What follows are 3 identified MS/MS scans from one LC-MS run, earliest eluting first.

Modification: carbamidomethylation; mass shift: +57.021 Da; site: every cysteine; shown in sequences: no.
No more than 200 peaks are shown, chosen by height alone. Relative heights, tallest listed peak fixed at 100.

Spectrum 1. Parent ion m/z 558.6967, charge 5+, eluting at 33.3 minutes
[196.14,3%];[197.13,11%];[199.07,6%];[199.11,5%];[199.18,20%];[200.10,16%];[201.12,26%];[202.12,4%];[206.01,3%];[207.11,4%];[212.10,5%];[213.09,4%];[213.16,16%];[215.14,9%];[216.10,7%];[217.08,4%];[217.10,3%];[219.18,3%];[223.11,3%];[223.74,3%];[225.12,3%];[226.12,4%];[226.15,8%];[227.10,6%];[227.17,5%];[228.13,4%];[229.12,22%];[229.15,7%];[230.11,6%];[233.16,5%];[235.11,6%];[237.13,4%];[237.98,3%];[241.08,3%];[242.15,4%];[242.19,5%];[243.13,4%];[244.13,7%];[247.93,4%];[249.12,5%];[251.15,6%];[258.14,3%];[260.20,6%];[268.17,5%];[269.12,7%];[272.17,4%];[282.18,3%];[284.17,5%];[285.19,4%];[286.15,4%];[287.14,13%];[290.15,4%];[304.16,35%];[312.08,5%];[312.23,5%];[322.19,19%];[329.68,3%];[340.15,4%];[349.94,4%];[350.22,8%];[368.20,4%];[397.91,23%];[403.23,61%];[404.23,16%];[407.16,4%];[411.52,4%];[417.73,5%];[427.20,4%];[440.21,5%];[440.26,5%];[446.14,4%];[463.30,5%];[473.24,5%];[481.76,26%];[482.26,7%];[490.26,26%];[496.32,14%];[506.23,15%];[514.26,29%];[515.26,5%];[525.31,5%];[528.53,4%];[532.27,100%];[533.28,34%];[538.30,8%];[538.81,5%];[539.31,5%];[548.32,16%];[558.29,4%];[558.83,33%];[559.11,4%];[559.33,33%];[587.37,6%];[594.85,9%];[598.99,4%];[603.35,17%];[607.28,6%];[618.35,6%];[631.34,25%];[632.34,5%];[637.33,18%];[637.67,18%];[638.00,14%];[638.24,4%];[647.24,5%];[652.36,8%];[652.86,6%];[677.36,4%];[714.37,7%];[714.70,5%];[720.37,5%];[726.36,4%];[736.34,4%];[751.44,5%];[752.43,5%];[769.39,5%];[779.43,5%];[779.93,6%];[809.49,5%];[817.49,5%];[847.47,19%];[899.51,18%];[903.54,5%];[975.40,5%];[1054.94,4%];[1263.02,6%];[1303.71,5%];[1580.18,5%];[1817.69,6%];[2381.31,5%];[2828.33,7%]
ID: AGALEHRINIIDTPGHVDFTVEVER at M+1
Chance of being right: 99%
Alternatives: none close
Peak identities: y(2) (304.16), y(3) (403.23), y(3)^2+ (202.12), y(4) (532.27), y(5) (631.34), b(3) (200.10), b(6)^2+ (290.15), b(7)^2+ (368.20), b(9)^2+ (481.76), b(10)^2+ (538.30), b(11)^2+ (594.85), b(12) (1303.71), b(12)^2+ (652.36), b(15)^2+ (779.93), b(17)^3+ (598.99), b(18)^3+ (637.33), y(2)-H2O (286.15), y(2)-NH3 (287.14), y(4)-H2O (514.26), y(6)-H2O (714.37), internal GAL (242.15), internal PGHVD (506.23), y(3) iso1 (404.23), b(9)^2+ iso1 (482.26), y(4)-H2O iso1 (515.26), y(4) iso1 (533.28), b(10)^2+ iso1 (538.81), b(10)^2+ iso2 (539.31), y(5) iso1 (632.34), b(18)^3+ iso1 (637.67), b(18)^3+ iso2 (638.00), b(12)^2+ iso1 (652.86)

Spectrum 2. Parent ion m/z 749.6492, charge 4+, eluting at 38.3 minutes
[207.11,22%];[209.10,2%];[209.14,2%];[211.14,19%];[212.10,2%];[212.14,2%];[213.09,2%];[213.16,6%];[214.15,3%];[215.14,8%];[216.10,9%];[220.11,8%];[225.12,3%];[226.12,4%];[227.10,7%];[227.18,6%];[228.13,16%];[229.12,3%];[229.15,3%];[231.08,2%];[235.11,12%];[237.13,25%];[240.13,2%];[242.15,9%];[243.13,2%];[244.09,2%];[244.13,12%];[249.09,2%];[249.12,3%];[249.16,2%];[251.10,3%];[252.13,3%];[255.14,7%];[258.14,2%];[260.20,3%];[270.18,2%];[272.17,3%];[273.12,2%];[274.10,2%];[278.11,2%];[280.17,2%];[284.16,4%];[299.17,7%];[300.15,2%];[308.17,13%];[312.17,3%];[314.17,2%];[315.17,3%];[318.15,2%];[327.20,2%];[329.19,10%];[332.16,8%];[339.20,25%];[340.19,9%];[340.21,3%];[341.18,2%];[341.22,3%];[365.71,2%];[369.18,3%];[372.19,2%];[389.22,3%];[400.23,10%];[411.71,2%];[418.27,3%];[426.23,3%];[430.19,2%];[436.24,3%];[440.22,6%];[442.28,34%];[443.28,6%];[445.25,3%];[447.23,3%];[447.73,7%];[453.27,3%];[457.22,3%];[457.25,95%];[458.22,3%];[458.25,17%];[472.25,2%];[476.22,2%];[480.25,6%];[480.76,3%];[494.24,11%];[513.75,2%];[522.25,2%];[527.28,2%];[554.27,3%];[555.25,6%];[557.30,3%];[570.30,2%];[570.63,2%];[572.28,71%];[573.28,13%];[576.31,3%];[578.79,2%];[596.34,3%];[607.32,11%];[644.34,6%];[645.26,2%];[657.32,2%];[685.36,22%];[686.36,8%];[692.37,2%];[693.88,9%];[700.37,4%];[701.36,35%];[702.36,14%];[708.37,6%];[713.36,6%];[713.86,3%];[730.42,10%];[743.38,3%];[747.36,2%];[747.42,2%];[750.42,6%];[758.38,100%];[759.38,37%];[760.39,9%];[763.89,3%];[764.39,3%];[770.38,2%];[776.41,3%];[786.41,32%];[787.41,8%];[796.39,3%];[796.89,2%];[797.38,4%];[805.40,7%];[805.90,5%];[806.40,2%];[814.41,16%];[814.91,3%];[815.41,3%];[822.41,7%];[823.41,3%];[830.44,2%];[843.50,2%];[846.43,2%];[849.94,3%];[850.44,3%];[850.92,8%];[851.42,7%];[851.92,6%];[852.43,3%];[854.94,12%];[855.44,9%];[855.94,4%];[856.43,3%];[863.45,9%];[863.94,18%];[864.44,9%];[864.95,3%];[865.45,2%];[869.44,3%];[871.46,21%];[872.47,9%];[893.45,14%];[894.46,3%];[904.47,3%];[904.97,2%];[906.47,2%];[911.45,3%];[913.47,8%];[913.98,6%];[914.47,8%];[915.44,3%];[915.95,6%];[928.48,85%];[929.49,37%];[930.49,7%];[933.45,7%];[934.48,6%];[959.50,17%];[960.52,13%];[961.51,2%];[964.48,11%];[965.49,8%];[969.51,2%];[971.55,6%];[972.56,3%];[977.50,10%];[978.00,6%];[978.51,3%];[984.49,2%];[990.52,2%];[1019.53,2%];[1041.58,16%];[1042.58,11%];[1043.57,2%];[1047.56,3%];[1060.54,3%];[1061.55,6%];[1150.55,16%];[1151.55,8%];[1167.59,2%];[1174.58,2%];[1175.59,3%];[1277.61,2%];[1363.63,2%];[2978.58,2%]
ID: VHAGEITNAAGEKFTTVVQIGIGGSDLGPR at M+1
Chance of being right: 99%
Alternatives: none close
Peak identities: y(2) (272.17), y(3) (329.19), y(4) (442.28), y(5) (557.30), y(6) (644.34), y(7) (701.36), y(8) (758.38), y(9) (871.46), y(9)^2+ (436.24), y(10) (928.48), y(11) (1041.58), b(2) (237.13), b(3) (308.17), b(5) (494.24), b(6) (607.32), b(7) (708.37), b(8) (822.41), b(8)^2+ (411.71), b(9) (893.45), b(9)^2+ (447.23), b(10) (964.48), b(12) (1150.55), b(14)^2+ (713.36), b(15)^2+ (763.89), b(16)^2+ (814.41), b(17)^2+ (863.94), b(18)^2+ (913.47), b(19)^2+ (977.50), y(2)-NH3 (255.14), y(3)-NH3 (312.17), y(10)-NH3 (911.45), y(12)-H2O^2+ (576.31), b(5)-H2O (476.22), b(16)-H2O^2+ (805.40), b(17)-H2O^2+ (854.94), b(18)-H2O^2+ (904.47), a(2) (209.14), a(9) (865.45), internal HA (209.10), internal QI-CO (214.15), internal IT (215.14), internal TN (216.10), internal EI-H2O (225.12), internal VQ (228.13), internal DL (229.12), internal EK-H2O (240.13), internal QI (242.15), internal EI (243.13), internal FT (249.12), internal EK (258.14), internal QIG (299.17), internal GEI (300.15), internal GEK (315.17), internal VVQ (327.20), internal VQI (341.22), internal EITN (458.22), y(4) iso1 (443.28), b(9)^2+ iso1 (447.73), y(7) iso1 (702.36), b(14)^2+ iso1 (713.86), y(8) iso1 (759.38), y(8) iso2 (760.39), b(15)^2+ iso1 (764.39), b(16)-H2O^2+ iso1 (805.90), b(16)-H2O^2+ iso2 (806.40), b(16)^2+ iso1 (814.91), b(16)^2+ iso2 (815.41), b(8) iso1 (823.41), b(17)-H2O^2+ iso1 (855.44), b(17)-H2O^2+ iso2 (855.94), b(17)-H2O^2+ iso3 (856.43), b(17)^2+ iso1 (864.44), b(17)^2+ iso2 (864.95), y(9) iso1 (872.47), b(9) iso1 (894.46), b(18)-H2O^2+ iso1 (904.97), b(18)^2+ iso1 (913.98), b(18)^2+ iso2 (914.47), y(10) iso1 (929.49), y(10) iso2 (930.49), b(10) iso1 (965.49), b(19)^2+ iso1 (978.00), b(19)^2+ iso2 (978.51), y(11) iso1 (1042.58), y(11) iso2 (1043.57), b(12) iso1 (1151.55)

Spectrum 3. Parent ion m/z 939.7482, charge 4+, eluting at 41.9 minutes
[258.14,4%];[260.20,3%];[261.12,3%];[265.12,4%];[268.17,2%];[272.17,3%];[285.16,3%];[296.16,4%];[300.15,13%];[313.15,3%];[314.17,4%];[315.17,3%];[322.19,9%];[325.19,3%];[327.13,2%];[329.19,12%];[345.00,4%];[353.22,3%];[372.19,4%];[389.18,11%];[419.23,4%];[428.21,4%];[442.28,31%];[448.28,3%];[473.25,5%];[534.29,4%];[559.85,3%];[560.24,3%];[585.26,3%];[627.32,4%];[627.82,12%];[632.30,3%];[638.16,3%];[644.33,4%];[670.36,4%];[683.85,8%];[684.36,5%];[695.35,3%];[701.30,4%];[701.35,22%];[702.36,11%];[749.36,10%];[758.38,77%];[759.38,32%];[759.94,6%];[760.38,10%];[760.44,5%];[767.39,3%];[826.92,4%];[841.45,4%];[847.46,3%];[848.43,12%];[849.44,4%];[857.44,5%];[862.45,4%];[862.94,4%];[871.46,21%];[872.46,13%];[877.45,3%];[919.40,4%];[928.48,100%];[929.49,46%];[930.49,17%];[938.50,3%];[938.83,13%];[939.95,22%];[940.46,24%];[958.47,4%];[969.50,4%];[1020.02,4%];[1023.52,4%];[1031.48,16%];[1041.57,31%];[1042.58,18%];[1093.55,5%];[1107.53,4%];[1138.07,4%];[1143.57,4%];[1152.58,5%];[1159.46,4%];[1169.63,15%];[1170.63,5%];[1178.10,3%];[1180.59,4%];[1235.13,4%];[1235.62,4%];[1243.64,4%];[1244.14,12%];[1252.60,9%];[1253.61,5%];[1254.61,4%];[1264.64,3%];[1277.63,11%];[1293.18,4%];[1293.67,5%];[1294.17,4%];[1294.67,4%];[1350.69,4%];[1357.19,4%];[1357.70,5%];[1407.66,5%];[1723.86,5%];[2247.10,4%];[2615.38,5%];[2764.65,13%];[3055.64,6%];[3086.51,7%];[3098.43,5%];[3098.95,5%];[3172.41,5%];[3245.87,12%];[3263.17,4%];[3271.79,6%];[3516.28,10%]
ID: IADFANKVHAGEITNAAGEKFTTVVQIGIGGSDLGPR at M+2
Chance of being right: 99%
Alternatives: none close
Peak identities: y(2) (272.17), y(3) (329.19), y(4) (442.28), y(6) (644.33), y(7) (701.35), y(8) (758.38), y(9) (871.46), y(10) (928.48), y(11) (1041.57), y(12) (1169.63), y(26)^3+ (877.45), b(3) (300.15), b(6) (632.30), b(10)^2+ (534.29), b(12)^2+ (627.32), b(13)^2+ (683.85), b(16)^2+ (826.92), b(17) (1723.86), b(17)^2+ (862.45), b(22)^2+ (1143.57), b(24)^2+ (1243.64), b(25)^2+ (1293.18), b(26)^2+ (1357.19), y(12)-NH3 (1152.58), b(7)-NH3^2+ (372.19), b(8)-H2O (841.45), b(24)-NH3^2+ (1235.13), internal EK (258.14), internal LGP (268.17), internal GIGG (285.16), internal GEK (315.17), b(12)^2+ iso1 (627.82), b(13)^2+ iso1 (684.36), y(7) iso1 (702.36), y(8) iso1 (759.38), y(8) iso2 (760.38), y(9) iso1 (872.46), y(10) iso1 (929.49), y(10) iso2 (930.49), y(11) iso1 (1042.58), y(12) iso1 (1170.63), b(24)^2+ iso1 (1244.14), b(26)^2+ iso1 (1357.70)

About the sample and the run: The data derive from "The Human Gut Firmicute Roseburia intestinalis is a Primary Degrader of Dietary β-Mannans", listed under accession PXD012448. Sample origin: Roseburia intestinalis L1-82. The digestion used trypsin. Fragmentation was carried out by HCD, with Q Exactive as the instrument.